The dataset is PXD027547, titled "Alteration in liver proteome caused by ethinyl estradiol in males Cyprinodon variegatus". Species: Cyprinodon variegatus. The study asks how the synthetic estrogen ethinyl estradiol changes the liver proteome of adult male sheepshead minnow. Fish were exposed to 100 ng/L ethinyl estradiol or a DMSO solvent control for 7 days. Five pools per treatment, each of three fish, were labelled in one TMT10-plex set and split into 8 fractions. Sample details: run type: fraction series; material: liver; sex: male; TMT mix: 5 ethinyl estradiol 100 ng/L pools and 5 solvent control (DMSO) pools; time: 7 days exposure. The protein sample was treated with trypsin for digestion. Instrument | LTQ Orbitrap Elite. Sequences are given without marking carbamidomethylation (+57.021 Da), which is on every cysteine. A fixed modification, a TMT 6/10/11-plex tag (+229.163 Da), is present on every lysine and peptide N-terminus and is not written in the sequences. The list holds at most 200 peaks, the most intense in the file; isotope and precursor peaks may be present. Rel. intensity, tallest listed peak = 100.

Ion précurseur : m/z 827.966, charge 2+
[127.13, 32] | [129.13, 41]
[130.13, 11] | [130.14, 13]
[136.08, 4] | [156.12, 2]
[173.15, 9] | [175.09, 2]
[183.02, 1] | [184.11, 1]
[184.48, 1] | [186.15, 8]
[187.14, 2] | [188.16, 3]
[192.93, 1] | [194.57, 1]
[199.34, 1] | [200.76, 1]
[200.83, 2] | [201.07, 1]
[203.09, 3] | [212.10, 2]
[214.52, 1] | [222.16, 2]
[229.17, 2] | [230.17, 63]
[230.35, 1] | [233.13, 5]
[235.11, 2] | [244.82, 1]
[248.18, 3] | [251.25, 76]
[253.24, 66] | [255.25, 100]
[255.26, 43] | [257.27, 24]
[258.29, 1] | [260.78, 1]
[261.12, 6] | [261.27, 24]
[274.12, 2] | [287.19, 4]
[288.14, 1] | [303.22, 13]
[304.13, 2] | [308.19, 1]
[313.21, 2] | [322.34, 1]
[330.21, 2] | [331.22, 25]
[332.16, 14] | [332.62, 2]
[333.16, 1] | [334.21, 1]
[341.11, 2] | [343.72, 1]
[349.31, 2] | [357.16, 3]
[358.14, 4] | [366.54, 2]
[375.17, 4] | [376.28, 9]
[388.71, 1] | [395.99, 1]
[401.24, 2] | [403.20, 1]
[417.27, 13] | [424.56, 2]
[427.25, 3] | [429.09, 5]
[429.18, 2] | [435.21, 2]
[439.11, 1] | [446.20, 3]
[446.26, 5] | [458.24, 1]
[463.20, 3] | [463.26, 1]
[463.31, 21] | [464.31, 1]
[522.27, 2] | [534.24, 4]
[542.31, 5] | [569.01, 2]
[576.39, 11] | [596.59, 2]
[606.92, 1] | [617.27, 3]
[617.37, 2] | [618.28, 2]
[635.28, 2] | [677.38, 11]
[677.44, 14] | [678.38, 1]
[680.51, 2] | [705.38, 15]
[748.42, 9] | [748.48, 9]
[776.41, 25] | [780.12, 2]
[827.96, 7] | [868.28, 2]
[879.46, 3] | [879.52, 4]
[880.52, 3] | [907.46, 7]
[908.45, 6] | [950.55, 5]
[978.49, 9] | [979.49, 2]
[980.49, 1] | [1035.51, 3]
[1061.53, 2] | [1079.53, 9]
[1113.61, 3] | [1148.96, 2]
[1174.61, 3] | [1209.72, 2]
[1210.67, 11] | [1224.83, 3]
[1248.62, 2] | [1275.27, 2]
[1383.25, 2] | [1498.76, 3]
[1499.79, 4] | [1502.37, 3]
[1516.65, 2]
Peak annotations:
y1	376.28
y2	463.31
y3	576.39
y4	677.44
y5	748.48
y6	879.52
y7	950.55
y8	1113.61
y9	1210.67
b1	331.22
b3	542.31
b4	705.38
b5	776.41
b6	907.46
b7	978.49
b8	1079.53
b2-H2O	427.25
b8-H2O	1061.53
b9-H2O	1174.61
a1	303.22
a2	417.27
a4	677.38
a5	748.42
a6	879.46
prec 2+	827.96
int(AMA)	274.12
int(MAT)	304.13
int(PYA)	332.16
int(NPY)	375.17
int(NPYA)	446.20
int(PYAM)	463.20
int(PYAMA)	534.24
int(PYAMAT)	635.28
Y immonium	136.08
intact tag	230.17
reporter	127.13
reporter	129.13
reporter	130.13
reporter	130.14
int(PYA) M+1	333.16
y2 M+1	464.31
a4 M+1	678.38
y6 M+1	880.52
b7 M+1	979.49
b7 M+2	980.49
Candidate: TNPYAMATISK
Confidence in the match: high, 99%
Mods: only the fixed ones | Calculated mass: 1653.9166 Da | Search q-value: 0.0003 | Protein match: phosphoenolpyruvate carboxykinase (GTP) (A0A3Q2FEZ2) | Species: Cyprinodon variegatus | Measured neutral mass: 1653.917 Da | Order taken from the database: none